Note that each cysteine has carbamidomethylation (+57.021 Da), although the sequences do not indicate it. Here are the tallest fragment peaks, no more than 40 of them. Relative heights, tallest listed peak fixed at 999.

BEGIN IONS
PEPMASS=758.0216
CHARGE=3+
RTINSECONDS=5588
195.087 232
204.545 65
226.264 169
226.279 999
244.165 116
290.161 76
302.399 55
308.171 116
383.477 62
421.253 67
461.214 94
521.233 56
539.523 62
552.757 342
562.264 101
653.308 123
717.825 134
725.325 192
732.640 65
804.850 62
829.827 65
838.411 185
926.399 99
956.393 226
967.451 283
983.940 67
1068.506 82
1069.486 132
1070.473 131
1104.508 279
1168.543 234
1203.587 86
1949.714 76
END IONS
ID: HGLICMEDLVHEIYTCGPK
Confidence in the match: 0.99
Molecular formula: C98H154N26O30S3; Calculated mass: 2271.0486 Da; Precursor mass error: -2.5 ppm; Share of listed intensity explained: 61%; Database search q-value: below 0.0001; Protein's organism: Chlamydomonas reinhardtii
Peak identities:
195.087	b2
244.165	y2
290.161	b3-H2O
308.171	b3
421.253	b4
461.214	y4
552.757	y9++
562.264	y5
653.308	b11++
717.825	b12++
725.325	y6
838.411	y7
926.399	y15++
956.393	b8
967.451	y8
1069.486	b9
1104.508	y9
1168.543	b10
1203.587	y10

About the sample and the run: Species in the dataset: Synechocystis sp. PCC 6803 and Chlamydomonas reinhardtii. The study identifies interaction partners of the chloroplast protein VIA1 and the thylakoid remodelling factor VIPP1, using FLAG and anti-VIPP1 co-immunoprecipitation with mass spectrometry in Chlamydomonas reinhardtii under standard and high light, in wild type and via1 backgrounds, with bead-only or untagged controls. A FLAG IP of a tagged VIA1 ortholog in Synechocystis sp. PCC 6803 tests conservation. Recorded for this sample: extract: co-immunoprecipitation eluate, in-gel trypsin digest. Digestion of the proteins employed trypsin. Method used for fragmentation: HCD.